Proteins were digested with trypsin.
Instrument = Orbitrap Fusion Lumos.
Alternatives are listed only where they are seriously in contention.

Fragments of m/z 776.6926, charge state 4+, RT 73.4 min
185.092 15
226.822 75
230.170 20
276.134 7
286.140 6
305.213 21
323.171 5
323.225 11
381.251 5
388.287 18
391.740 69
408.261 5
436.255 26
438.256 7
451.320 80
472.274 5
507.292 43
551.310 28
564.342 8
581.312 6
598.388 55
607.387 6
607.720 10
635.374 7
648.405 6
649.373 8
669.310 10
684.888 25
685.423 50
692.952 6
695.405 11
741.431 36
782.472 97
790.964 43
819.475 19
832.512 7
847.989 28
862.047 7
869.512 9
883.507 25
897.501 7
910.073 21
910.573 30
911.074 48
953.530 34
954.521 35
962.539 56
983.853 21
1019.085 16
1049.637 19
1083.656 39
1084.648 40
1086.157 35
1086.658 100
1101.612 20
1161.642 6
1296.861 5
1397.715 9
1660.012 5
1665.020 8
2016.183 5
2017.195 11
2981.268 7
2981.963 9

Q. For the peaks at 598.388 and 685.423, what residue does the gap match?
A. A residue mass of 87.032, that of serine (S), matches the observed gap of 87.035.

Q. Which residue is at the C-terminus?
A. Residue: lysine (K).

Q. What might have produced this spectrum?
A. FQQAGHK(tmtpro)PVALVGGATGLIGDPSFK(tmtpro)
Estimated probability: 0.99
Close rivals: none found

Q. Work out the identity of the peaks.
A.
451.32 → y1 +K(tmtpro)
598.39 → y2 +F
685.42 → y3 +S
782.47 → y4 +P
391.74 → y4^2
897.50 → y5 +D
954.52 → y6 +G
276.13 → b2 +FQ
669.31 → b6
1101.61 → b7 +K(tmtpro)
551.31 → b7^2
649.37 → b9^2 +PV
684.89 → b10^2 +A
741.43 → b11^2 +L
790.96 → b12^2 +V
819.48 → b13^2 +G
847.99 → b14^2 +G
883.51 → b15^2 +A
962.54 → b17^2 +TG
1019.09 → b18^2 +L
1161.64 → b21^2 +IGD
953.53 → b17-H2O^2
185.09 → PS internal
286.14 → IGD internal
381.25 → PVAL internal
305.21 → intact tag

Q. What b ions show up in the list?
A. b2, b6, b7, b9, b10, b11, b12, b13, b14, b15, b17, b18 and b21.